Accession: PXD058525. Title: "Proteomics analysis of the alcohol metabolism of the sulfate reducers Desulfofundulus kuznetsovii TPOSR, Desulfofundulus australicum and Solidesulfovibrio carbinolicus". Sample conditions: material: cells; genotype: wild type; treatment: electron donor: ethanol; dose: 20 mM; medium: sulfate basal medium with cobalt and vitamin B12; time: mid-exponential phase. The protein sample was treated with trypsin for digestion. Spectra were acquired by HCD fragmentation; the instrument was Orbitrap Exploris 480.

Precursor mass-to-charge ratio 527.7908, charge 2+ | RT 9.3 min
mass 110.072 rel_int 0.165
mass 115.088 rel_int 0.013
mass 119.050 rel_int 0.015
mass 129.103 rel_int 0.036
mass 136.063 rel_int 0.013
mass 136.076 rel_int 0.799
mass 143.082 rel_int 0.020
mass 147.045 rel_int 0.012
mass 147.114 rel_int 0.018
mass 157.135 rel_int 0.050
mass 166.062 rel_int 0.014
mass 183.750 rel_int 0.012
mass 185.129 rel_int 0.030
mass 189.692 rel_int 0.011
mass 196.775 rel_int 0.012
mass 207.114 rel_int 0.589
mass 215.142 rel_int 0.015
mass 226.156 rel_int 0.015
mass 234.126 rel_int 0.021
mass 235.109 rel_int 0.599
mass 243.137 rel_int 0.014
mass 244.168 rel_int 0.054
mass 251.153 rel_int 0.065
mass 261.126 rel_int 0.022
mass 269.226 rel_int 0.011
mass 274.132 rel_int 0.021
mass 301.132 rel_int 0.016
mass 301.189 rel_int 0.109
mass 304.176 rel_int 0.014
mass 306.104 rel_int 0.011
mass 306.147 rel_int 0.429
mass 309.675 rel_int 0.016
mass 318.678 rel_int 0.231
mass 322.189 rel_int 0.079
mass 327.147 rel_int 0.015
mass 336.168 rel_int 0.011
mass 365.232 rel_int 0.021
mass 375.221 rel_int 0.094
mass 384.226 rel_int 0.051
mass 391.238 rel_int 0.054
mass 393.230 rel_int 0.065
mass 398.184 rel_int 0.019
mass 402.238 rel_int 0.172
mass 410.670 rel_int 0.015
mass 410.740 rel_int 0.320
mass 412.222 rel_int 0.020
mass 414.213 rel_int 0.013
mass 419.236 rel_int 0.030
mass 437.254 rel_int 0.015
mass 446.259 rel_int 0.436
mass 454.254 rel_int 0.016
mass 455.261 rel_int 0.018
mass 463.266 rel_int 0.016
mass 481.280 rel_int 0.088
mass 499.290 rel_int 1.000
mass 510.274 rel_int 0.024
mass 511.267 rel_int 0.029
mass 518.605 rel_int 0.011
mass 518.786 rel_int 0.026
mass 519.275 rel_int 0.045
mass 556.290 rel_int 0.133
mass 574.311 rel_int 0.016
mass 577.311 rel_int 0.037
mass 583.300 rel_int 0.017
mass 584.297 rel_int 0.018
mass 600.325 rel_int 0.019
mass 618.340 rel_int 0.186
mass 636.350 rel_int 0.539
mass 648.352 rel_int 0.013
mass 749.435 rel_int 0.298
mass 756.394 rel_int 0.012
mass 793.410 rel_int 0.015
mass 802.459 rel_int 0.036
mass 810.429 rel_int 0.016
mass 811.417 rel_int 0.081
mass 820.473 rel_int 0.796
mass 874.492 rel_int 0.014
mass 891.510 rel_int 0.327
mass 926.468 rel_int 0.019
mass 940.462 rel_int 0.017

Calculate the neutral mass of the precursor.
The m/z less the proton mass (1.00728), all multiplied by 2, is 1053.567 Da.

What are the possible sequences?
YAALHPTGPK
P(correct): 0.99

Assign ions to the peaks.
147.11 = y1 | 244.17 = y2 | 301.19 = y3 | 402.24 = y4 | 499.29 = y5 | 636.35 = y6 | 318.68 = y6++ | 749.44 = y7 | 375.22 = y7++ | 820.47 = y8 | 410.74 = y8++ | 891.51 = y9 | 446.26 = y9++ | 235.11 = b2 | 306.15 = b3 | 419.24 = b4 | 556.29 = b5 | 811.42 = b8 | 129.10 = y1-H2O | 226.16 = y2-H2O | 384.23 = y4-H2O | 481.28 = y5-H2O | 618.34 = y6-H2O | 309.68 = y6-H2O++ | 802.46 = y8-H2O | 874.49 = y9-NH3 | 437.25 = y9-H2O++ | 793.41 = b8-H2O | 207.11 = a2 | 391.24 = a4 | 518.79 = prec-H2O++ | 519.28 = prec-NH3++ | 115.09 = internal AA-CO | 143.08 = internal AA | 157.14 = internal AL-CO | 185.13 = internal AL | 251.15 = internal LH | 322.19 = internal ALH | 336.17 = internal HPT | 393.23 = internal AALH | 110.07 = imm H | 136.08 = imm Y

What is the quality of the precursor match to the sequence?
That is an error of +6.0 ppm, since the calculated m/z is 527.7876.